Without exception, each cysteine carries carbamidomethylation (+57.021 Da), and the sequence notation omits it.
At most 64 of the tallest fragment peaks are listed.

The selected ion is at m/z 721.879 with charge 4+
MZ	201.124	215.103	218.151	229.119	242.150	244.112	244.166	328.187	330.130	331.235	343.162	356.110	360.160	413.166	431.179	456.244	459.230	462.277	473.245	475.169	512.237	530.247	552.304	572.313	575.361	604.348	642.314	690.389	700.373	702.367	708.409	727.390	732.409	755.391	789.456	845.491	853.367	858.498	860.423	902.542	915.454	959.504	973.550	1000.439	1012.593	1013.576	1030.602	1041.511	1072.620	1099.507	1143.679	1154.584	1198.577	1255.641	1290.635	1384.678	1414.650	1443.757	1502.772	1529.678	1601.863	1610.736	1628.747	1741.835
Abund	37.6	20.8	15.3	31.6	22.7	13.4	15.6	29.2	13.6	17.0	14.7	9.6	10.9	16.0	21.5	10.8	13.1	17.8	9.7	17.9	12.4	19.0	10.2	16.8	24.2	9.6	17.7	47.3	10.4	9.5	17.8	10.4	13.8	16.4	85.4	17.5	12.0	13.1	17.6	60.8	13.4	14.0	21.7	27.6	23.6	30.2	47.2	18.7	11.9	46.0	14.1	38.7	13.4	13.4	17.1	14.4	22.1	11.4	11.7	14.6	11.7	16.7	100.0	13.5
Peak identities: 218.151 y(2) +AK, 331.235 y(3) +I, 462.277 y(4) +M, 575.361 y(5) +L, 690.389 y(6) +D, 789.456 y(7) +V, 902.542 y(8) +I, 1030.602 y(9) +Q, 1143.679 y(10) +I, 215.103 b(2) +VD, 330.130 b(3) +D, 431.179 b(4) +T, 530.247 b(5) +V, 1041.511 b(9), 1154.584 b(10) +L, 1255.641 b(11) +T, 1384.678 b(12) +E, 1628.747 b(14) +ED, 1741.835 b(15) +I, 201.124 y(2)-NH3, 1012.593 y(9)-H2O, 1013.576 y(9)-NH3, 413.166 b(4)-H2O, 512.237 b(5)-H2O, 1610.736 b(14)-H2O, 229.119 internal-DI, 242.150 internal-QL, 328.187 internal-IVD, 360.160 internal-DLM, 456.244 internal-QIVD, 459.230 internal-VDLM, 473.245 internal-DLMI, 475.169 internal-TEED
Top hit: VDDTVVFHQLTEEDIIQIVDLMIAK (very high)
Mods: none; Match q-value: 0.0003; Taxon: Streptomyces rimosus; Precursor neutral mass: 2883.487 Da; Stretches of unproven order: V1-D2, V6-Q9, E13-D14, A24-K25

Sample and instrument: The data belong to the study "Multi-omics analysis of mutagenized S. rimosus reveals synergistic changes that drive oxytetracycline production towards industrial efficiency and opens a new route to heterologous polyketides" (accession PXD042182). The sample is from Streptomyces rimosus subsp. rimosus. Sample conditions: material: cells. Proteolytic enzyme: trypsin. Acquisition instrument: Q Exactive HF. Charge deconvolution was applied to those fragments whose charge was readable.